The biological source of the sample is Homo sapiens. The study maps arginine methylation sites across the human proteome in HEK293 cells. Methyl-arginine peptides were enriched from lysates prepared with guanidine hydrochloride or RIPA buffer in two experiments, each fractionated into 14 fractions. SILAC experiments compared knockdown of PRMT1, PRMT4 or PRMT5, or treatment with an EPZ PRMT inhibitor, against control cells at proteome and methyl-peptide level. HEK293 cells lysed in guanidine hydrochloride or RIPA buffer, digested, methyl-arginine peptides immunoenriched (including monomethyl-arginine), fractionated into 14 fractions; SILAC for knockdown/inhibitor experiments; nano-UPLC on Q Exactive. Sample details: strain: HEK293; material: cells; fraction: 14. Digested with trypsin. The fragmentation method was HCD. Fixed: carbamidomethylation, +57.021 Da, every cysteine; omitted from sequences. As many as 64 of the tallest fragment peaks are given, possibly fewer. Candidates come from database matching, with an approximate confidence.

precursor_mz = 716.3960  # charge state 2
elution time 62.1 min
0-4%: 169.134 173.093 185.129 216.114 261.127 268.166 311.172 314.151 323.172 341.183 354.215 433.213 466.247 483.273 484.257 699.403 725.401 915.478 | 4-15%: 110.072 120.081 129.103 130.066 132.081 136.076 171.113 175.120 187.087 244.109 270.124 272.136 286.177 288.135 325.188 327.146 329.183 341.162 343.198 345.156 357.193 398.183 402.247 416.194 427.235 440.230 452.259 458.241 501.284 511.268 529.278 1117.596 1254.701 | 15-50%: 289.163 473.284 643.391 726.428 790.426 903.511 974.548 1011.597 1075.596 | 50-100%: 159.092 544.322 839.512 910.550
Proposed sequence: LGWTALM[Oxidation]VAAINR
Confidence: 99%
Could also be: none close
Mods: oxidation on M7 | Formula: C64H106N18O17S | Monoisotopic mass: 1430.7704 Da | Mass error: +4.9 ppm | Matched intensity: 85% | Protein: Mitochondrial disaggregase (CLPB, Q9H078) | Protein positions: 166-178 | Order not fixed by the main ion series: L1-G2
Fragment matches:
- 159.092: imm. W
- 171.113: b2
- 173.093: int(TA)
- 175.120: y1
- 185.129: int(AL)
- 216.114: int(GW-CO)
- 244.109: int(GW)
- 261.127: int(LM[Oxidation])
- 268.166: int(TAL-H2O)
- 270.124: int(WT-H2O)
- 272.136: y2-NH3
- 286.177: int(TAL)
- 288.135: int(WT)
- 289.163: y2
- 327.146: int(GWT-H2O)
- 345.156: int(GWT)
- 357.193: b3
- 402.247: y3
- 416.194: int(GWTA)
- 433.213: int(TALM[Oxidation])
- 440.230: b4-H2O
- 452.259: y8++
- 458.241: b4
- 473.284: y4
- 501.284: a5
- 511.268: b5-H2O
- 529.278: b5
- 544.322: y5
- 643.391: y6
- 725.401: b7-CH4SO
- 726.428: y7-CH4SO
- 790.426: y7
- 839.512: y8-CH4SO
- 903.511: y8
- 910.550: y9-CH4SO
- 974.548: y9
- 1011.597: y10-CH4SO
- 1075.596: y10
- 1254.701: y12-CH4SO